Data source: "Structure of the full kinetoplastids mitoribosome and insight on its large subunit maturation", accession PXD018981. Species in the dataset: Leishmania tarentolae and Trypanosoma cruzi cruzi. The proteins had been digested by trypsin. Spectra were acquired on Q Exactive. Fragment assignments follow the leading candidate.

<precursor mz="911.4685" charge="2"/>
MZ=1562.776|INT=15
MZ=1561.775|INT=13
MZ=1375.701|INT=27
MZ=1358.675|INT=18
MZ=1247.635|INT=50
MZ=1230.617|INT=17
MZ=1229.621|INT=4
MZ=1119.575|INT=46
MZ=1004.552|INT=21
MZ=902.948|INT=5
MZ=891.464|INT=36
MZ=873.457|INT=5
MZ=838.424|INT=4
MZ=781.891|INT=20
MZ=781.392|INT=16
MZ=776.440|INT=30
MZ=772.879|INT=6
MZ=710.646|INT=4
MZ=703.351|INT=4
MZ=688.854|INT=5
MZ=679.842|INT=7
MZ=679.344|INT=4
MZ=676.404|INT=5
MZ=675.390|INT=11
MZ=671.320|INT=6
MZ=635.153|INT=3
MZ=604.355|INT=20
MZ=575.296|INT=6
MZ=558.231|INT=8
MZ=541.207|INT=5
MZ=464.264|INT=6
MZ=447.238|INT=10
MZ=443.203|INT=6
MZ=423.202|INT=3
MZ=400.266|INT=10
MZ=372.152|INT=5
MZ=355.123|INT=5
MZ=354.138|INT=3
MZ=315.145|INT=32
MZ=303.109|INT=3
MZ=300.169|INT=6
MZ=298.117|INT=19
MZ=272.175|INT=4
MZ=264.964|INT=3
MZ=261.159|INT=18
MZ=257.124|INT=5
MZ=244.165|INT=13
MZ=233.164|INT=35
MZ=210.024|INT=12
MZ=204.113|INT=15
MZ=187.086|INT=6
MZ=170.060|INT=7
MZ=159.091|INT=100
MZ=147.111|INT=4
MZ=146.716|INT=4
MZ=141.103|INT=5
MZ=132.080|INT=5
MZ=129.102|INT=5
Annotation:
mz,ion
147.111,y1
244.165,y2
400.266,y3
604.355,y5
675.390,y6
776.440,y7
891.464,y8
1004.552,y9
1119.575,y10
1247.635,y11
1375.701,y12
1561.775,y13
781.392,y13++
261.159,b2
447.238,b3
575.296,b4
703.351,b5
838.424,b14++
129.102,y1-H2O
873.457,y8-H2O
1229.621,y11-H2O
1230.617,y11-NH3
1358.675,y12-NH3
679.344,y12-H2O++
679.842,y12-NH3++
772.879,y13-NH3++
233.164,a2
902.948,p-NH3++
257.124,int QQ
272.175,int LW-CO
300.169,int LW
315.145,int WQ
372.152,int QQD
443.203,int WQQ
558.231,int WQQD
159.091,imm. W
781.891,y13++ isotope
1562.776,y13 isotope
Peptide call: FLWQQDIDTAGFRPK (99%)
Monoisotopic mass: 1820.9210 Da
Error: +0.8 ppm
Backbone bonds with an ion: 12 of 14
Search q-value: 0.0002
Neutral mass: 1820.922 Da